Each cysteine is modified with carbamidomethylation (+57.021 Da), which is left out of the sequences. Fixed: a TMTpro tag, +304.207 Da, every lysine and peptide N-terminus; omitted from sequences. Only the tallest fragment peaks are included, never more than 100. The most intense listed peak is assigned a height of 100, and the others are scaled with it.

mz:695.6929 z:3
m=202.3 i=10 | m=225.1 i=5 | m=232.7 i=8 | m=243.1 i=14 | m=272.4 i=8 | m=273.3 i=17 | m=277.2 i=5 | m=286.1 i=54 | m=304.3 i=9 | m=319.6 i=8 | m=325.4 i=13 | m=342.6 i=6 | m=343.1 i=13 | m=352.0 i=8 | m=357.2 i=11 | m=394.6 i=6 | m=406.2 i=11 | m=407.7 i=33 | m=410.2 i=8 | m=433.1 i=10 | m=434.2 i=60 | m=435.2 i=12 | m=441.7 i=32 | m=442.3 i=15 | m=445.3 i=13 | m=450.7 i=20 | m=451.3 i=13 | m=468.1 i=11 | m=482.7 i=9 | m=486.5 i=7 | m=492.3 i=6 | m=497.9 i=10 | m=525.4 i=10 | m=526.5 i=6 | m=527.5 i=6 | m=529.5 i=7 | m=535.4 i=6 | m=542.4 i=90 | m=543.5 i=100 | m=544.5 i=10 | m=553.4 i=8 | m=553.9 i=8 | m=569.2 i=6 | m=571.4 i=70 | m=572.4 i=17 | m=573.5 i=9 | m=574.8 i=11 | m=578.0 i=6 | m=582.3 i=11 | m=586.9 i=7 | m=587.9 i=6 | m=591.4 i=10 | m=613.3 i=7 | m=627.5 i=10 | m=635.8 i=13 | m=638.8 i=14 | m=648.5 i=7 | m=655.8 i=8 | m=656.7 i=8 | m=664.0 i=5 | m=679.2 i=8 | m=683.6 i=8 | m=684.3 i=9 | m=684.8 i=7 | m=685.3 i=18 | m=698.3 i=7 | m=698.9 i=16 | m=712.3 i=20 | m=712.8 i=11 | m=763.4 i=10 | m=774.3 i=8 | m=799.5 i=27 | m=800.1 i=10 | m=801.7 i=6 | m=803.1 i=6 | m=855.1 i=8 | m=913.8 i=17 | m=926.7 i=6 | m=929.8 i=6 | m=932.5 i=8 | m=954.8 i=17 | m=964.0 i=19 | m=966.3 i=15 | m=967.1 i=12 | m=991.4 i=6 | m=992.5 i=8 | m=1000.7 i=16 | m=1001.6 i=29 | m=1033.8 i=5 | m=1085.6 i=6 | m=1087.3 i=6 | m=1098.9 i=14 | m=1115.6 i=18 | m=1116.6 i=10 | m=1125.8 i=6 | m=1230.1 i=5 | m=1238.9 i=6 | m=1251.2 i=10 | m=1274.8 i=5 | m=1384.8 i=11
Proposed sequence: EHLESANSNSGIPAAQR (99%)
Molecular formula: C80[13C]7H142N26[15N]2O31; Monoisotopic mass: 2084.0571 Da; Share of listed intensity explained: 46%; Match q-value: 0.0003; Protein's organism: Mus musculus; Order taken from the database: G11-I12, A14-R17
Fragment matches: 543.5 (a2+ or b7++); 542.4 (y5+); 571.4 (b2+); 434.2 (b1+); 286.1 (b2++ or y2-NH3+); 407.7 (b4++); 799.5 (y8+); 450.7 (b5++); 712.3 (y7+); 572.4 (b2+ isotope); 913.8 (y9+); 1000.7 (y10+); 445.3 (y4+); 343.1 (b3++); 435.2 (b1+ isotope); 357.2 (y3-NH3+ or y7++); 406.2 (a1+); 525.4 (y5-NH3+); 684.3 (b3+); 553.4 (b2-H2O+); 486.5 (b6++); 586.9 (b8++); 1085.6 (b7+); 578.0 (b8-H2O++)

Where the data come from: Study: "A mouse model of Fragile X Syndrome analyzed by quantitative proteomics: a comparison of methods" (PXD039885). Taxon: Mus musculus. Cryopulverized cerebellum lysed by sonication, DTT/CAA, SP3 cleanup and on-bead Trypsin/LysC digestion; TMTpro labeling and high pH reverse phase fractionation; EASY-nLC 1200, 50 cm EASY-Spray column, Orbitrap Eclipse with MS2, SPS-MS3 or RTS-MS3 acquisition. Sample conditions: material: cerebellum; tmt mix: wild type and Fmr1 knockout. The proteins had been digested by trypsin. MS2 spectra: HCD, acquired on Orbitrap Eclipse. MS2 resolution: low (0.5 m/z tolerance).